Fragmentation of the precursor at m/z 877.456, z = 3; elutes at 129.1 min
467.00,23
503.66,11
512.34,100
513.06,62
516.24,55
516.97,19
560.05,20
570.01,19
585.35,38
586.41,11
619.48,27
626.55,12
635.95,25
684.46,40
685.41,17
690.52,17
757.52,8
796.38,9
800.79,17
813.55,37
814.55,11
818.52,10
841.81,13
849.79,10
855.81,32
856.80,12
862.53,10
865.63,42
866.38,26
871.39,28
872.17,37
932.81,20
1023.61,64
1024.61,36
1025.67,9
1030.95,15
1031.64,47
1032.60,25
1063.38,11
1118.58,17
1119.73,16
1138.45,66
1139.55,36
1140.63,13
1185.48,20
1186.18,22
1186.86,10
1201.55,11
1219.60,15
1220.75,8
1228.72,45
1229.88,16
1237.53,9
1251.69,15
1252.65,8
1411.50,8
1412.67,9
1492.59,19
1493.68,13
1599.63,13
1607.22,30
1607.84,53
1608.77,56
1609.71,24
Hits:
1) [+229.1629]-YLLAQNVSTC[+57.0215]IDPLEVC[+57.0215]LHR - 0.99
Modifications: a TMT 6/10/11-plex tag on the N-terminus, carbamidomethylation on C10 and carbamidomethylation on C17
Elemental formula: C112[13C]4H189N30[15N]O34S2
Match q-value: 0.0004
From protein: Bleomycin hydrolase (BLMH, A0A671WIL6)
Location: 31-50
Precursor neutral mass: 2629.346 Da
Assigned peaks: 467.00 [b(6)²⁺], 512.34 [y(8)²⁺], 560.05 [b(8)²⁺], 570.01 [y(9)²⁺], 585.35 [y(4)], 586.41 [y(4) M+1], 619.48 [b(3)], 626.55 [y(10)²⁺], 684.46 [y(5)], 685.41 [y(5) M+1], 690.52 [b(4)], 813.55 [y(6)], 814.55 [y(6) M+1], 818.52 [b(5)], 1023.61 [y(8)], 1024.61 [y(8) M+1], 1031.64 [b(7)], 1032.60 [b(7) M+1], 1063.38 [y(18)²⁺], 1118.58 [b(8)], 1138.45 [y(9)], 1139.55 [y(9) M+1], 1228.72 [b(19)²⁺], 1251.69 [y(10)], 1252.65 [y(10) M+1], 1607.84 [b(12)], 1608.77 [b(12) M+1]

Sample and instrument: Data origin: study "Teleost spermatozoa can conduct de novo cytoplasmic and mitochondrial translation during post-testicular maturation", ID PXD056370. The sample material stems from Sparus aurata. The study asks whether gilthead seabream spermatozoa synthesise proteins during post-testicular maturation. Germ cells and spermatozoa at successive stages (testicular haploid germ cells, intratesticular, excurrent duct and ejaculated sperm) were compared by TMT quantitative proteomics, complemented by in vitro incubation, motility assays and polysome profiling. The proteins had been digested by trypsin. Fragmentation mode: CID. Low-resolution MS/MS; allow 0.5 m/z on fragment masses.